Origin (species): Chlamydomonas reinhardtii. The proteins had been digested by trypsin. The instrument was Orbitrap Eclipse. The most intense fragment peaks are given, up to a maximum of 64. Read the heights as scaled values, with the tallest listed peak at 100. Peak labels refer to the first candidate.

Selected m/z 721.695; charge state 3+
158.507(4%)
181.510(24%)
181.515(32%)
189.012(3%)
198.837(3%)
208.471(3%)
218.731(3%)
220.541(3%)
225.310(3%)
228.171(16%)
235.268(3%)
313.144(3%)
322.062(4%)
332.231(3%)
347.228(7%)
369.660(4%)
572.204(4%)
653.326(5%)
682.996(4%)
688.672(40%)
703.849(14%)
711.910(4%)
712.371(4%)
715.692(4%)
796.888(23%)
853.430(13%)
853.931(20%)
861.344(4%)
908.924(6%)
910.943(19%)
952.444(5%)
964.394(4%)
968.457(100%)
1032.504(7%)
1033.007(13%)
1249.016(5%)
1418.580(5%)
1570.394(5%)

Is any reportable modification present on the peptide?
No, there is none to report.

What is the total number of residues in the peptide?
The peptide has 18 residues.

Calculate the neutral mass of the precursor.
2162.063 Da, calculated as (m/z − 1.00728) × 3.

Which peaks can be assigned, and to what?
347.228 (y3 +SLK) | 653.326 (y11^2) | 703.849 (y12^2 +T) | 796.888 (y13^2 +W) | 853.430 (y14^2 +I) | 910.943 (y15^2 +D) | 968.457 (y16^2 +D) | 1032.504 (y17^2 +K) | 688.672 (y17^3) | 228.171 (b2 +VK) | 908.924 (b15^2) | 952.444 (b16^2 +S) | 715.692 (p-H2O^3) | 853.931 (y14^2 M+1) | 1033.007 (y17^2 M+1)

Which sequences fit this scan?
VKDDIWTGWSRDDIESLK
Probability correct: 0.99